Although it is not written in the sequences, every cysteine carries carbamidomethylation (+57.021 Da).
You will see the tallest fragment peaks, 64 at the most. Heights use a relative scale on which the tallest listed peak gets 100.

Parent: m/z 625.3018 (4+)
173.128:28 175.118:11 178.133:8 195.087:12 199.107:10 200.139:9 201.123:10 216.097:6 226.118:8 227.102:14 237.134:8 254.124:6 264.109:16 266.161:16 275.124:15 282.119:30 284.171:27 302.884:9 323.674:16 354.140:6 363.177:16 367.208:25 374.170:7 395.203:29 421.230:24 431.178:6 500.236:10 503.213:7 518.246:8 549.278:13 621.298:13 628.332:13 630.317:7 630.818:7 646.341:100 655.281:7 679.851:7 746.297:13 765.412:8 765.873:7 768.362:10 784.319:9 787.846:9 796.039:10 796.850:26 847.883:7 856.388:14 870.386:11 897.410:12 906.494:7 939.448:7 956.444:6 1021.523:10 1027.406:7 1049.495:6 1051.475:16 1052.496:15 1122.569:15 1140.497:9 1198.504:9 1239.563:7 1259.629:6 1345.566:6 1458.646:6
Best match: LSGHPEFEAGN[Deamidated]VHTDFIPQHHK, probability 0.98
Mods: deamidation on N11 | Theoretical neutral mass: 2497.1775 Da | Error: +0.2 ppm | Explained intensity: 75% | Backbone bonds with an ion: 15 of 21 | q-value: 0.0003 | From protein: Methylcrotonoyl-CoA carboxylase subunit alpha, mitochondrial (Mccc1, Q99MR8) | Position in protein: 469-490 | Taxon: Mus musculus | Precursor neutral mass: 2497.178 Da | Residues the ladder does not order: L1-S2, G3-H4, P5-E6, G10-N11, P18-Q19, H21-K22
Explained peaks: 173.13 is a2, 195.09 is int. GH, 199.11 is int. PE-28, 201.12 is b2, 226.12 is int. PQ, 227.10 is int. PE, 237.13 is int. VH, 264.11 is int. SGH-18, 266.16 is y2-18, 275.12 is int. HH, 282.12 is int. SGH, 284.17 is y2, 323.67 is y5^2+, 354.14 is int. HTD, 363.18 is int. PQH, 367.21 is a4, 374.17 is int. PEF, 395.20 is b4, 421.23 is y3, 500.24 is int. PQHH, 503.21 is int. PEFE, 621.30 is b6, 630.32 is y10^2+, 630.82 is y10^2+ iso1, 646.34 is y5, 679.85 is y11^2+, 765.87 is y13^2+, 768.36 is b7, 787.85 is b15-18^2+, 796.85 is b15^2+, 870.39 is b16^2+, 897.41 is b8, 906.49 is y7, 939.45 is y16^2+, 1021.52 is y8, 1052.50 is y18^2+, 1122.57 is y9, 1140.50 is b11, 1239.56 is b12, 1259.63 is y10

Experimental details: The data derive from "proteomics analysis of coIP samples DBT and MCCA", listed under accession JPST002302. The material is from Mus musculus. Sample conditions: treatment: anti-MCCA antibody pull-down. The digest was prepared with trypsin. Spectra were acquired by HCD fragmentation; the instrument was Q Exactive.